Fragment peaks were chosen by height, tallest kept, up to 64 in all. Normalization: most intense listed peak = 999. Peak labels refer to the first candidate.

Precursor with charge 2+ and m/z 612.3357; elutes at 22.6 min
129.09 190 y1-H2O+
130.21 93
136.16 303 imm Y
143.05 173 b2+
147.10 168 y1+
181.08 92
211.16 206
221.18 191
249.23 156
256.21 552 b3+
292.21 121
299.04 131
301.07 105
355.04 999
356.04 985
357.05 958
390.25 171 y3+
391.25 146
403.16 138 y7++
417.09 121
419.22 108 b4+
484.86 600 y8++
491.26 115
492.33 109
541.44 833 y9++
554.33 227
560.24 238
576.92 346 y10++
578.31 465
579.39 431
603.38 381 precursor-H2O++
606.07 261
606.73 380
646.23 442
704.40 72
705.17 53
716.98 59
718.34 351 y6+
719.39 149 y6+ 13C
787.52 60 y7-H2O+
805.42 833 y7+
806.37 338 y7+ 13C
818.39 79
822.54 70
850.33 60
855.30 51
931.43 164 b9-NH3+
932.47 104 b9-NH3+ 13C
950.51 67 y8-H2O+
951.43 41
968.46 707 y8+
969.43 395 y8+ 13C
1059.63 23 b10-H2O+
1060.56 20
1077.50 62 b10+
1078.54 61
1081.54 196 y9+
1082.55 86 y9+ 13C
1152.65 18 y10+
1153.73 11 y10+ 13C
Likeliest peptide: AALYSSIKNEK - very strong, 99%
Mods: none | Formula: C54H90N14O18 | Monoisotopic mass: 1222.6558 Da | Cleavages seen: 7 of 10 | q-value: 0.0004 | Taxon: Mus musculus | Residues the ladder does not order: S6-K8, N9-E10

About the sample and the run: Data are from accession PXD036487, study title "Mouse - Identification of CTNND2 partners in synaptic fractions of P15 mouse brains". The sample was prepared from Mus musculus. Conditions of this sample: strain: Swiss; material: brain synaptic membrane fraction; time: postnatal day 15. Protease used: trypsin. Spectra were acquired by HCD fragmentation; the instrument was Orbitrap Fusion. Fragment m/z values are accurate only to about 0.5.